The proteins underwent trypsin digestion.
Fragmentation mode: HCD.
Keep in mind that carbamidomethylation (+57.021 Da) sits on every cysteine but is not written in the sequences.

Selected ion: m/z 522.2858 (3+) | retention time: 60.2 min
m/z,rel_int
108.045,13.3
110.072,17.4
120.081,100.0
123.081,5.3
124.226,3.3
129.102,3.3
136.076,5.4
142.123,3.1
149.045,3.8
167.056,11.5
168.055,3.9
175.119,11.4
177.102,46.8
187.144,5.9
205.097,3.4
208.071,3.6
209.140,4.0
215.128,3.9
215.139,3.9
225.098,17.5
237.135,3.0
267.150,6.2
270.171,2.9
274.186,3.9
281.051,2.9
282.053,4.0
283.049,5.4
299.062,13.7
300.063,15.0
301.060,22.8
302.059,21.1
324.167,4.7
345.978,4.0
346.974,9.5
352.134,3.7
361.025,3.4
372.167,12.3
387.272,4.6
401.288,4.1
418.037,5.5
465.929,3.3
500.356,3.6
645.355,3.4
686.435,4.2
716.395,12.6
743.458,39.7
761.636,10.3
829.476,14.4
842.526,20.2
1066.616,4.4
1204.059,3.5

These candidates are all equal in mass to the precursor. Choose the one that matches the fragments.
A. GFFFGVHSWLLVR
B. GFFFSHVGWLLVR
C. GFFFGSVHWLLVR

Final answer: B, GFFFSHVGWLLVR. Matched b and y ions per candidate: 7 for A, 9 for B and 7 for C.

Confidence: 0.99
Assignments: {"175.119": "y1+", "274.186": "y2+", "387.272": "y3+", "500.356": "y4+", "686.435": "y5+", "743.458": "y6+", "842.526": "y7+", "1066.616": "y9+", "205.097": "b2+", "177.102": "a2+", "324.167": "a3+", "209.140": "internal HV-CO", "225.098": "internal SH", "237.135": "internal HV", "372.167": "internal FSH", "110.072": "Imm-H", "120.081": "Imm-F"}